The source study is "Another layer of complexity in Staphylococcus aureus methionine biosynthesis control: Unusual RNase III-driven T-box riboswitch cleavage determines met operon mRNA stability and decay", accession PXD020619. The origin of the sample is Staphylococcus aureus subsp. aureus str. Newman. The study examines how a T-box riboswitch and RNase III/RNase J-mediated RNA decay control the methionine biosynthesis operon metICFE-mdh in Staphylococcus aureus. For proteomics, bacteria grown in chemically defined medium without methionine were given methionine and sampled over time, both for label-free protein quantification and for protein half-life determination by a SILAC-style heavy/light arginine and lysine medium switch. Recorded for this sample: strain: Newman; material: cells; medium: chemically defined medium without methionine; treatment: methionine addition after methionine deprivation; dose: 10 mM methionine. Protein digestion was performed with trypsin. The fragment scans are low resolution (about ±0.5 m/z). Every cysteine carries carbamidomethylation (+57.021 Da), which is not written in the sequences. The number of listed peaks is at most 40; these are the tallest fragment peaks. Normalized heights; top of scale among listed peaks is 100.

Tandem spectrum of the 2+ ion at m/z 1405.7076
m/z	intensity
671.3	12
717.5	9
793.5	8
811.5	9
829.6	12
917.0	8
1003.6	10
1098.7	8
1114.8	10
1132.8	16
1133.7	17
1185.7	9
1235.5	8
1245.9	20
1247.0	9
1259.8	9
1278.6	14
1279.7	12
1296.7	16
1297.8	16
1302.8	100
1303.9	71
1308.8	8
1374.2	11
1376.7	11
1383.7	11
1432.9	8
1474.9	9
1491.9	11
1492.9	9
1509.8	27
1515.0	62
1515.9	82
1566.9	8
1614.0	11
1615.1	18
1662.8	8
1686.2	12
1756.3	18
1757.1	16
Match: VANYDNQSYAAVIVGLESSPEELITK
Confidence: probable
Elemental formula: C124H196N30O44 | Monoisotopic mass: 2809.4022 Da | Error: -0.5 ppm | Measured neutral mass: 2809.401 Da | Order taken from the database: V1-Y9, I13-V14, P20-K26
Assignments: 811.5 is y7-H2O | 829.6 is y7 | 1003.6 is y9 | 1098.7 is a10 | 1114.8 is y10-H2O | 1132.8 is y10 | 1245.9 is y11 | 1247.0 is y11 13C | 1278.6 is b12-H2O | 1296.7 is b12 | 1297.8 is b12 13C | 1302.8 is y12 | 1303.9 is y12 13C | 1491.9 is b14-NH3 | 1492.9 is b14-NH3 13C | 1515.0 is y14 | 1614.0 is y15 | 1756.3 is y17 | 1757.1 is y17 13C